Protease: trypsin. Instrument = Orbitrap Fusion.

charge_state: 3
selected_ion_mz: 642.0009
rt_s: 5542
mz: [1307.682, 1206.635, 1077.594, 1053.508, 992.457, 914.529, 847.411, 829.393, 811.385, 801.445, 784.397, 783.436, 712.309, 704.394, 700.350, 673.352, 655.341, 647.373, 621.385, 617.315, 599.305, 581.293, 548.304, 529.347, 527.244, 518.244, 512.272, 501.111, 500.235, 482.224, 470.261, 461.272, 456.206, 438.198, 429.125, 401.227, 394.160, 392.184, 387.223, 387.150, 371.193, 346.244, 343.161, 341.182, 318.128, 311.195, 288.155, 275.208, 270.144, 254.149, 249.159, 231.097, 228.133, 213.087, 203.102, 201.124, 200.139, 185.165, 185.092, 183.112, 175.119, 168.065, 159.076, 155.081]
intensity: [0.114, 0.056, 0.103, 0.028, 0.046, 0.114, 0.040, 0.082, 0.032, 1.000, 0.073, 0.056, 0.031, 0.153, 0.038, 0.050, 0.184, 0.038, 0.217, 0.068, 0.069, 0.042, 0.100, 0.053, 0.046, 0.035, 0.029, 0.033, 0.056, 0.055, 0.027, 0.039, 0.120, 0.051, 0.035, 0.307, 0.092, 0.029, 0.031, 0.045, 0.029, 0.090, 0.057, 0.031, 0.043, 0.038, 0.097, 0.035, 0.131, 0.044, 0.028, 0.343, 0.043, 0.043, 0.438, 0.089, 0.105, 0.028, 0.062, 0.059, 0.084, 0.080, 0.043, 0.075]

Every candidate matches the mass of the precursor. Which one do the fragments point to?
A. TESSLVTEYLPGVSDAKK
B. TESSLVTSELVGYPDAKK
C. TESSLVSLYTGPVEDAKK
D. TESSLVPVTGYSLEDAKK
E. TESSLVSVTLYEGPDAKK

TESSLVTEYLPGVSDAKK, labeled A. Matched b and y ions by option: 17 for A, 9 for B, 8 for C, 8 for D and 8 for E.

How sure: 99%
Interpreted peaks: 801.445 = y8, 203.102 = a2, 231.097 = b2, 401.227 = y8++, 704.394 = y7, 270.144 = int(SSL-H2O), 456.206 = int(PGVSD), 1307.682 = y12, 914.529 = y9, 200.139 = int(AK), 1077.594 = y10, 548.304 = y5, 288.155 = int(SSL), 394.160 = int(TEY), 346.244 = y3, 201.124 = int(SL), 829.393 = b8-H2O, 155.081 = int(PG), 599.305 = b6-H2O, 617.315 = b6, 183.112 = int(SL-H2O), 1206.635 = y11, 500.235 = b5-H2O, 783.436 = y8-H2O, 527.244 = int(PGVSDA), 992.457 = b9-H2O, 387.150 = b4-H2O, 254.149 = int(PGV), 213.087 = b2-H2O, 318.128 = b3, 847.411 = b8, 461.272 = y4, 700.350 = b7-H2O, 647.373 = y6, 275.208 = y2, 518.244 = b5, 387.223 = int(SSLV), 341.182 = int(PGVS)